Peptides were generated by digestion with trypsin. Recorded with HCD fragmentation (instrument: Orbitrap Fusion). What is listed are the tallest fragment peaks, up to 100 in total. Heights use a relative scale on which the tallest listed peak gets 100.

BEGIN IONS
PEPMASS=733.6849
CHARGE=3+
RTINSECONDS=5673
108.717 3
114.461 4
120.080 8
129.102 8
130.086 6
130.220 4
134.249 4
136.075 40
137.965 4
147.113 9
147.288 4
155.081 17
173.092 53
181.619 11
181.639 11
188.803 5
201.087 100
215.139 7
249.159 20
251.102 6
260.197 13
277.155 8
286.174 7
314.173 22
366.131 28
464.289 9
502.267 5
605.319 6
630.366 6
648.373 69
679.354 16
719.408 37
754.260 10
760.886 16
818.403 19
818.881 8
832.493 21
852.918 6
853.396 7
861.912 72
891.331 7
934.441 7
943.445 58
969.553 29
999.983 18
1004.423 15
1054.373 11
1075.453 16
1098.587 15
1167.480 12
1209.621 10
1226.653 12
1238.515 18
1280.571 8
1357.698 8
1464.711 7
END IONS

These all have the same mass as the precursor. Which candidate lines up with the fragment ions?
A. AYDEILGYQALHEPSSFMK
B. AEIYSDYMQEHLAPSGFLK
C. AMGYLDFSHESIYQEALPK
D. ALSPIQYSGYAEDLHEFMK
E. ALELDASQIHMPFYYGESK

The answer is B.

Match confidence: confident
What each peak is:
120.080  imm(F)
129.102  y1-H2O
130.086  y1-NH3
136.075  imm(Y)
147.113  y1
173.092  a2
201.087  b2
249.159  internal-IY-CO
251.102  internal-YS
260.197  y2
277.155  internal-IY
286.174  a3
314.173  b3
366.131  internal-YSD
464.289  y4
502.267  internal-PSGFL
605.319  y11-NH3++
630.366  y6-H2O
648.373  y6
679.354  y12++
719.408  y7
760.886  y13++
818.403  y14++
832.493  y8
852.918  y15-H2O++
853.396  y15-NH3++
861.912  y15++
934.441  y16-H2O++
943.445  y16++
969.553  y9
999.983  y17++
1098.587  y10
1209.621  y11-NH3
1226.653  y11
1357.698  y12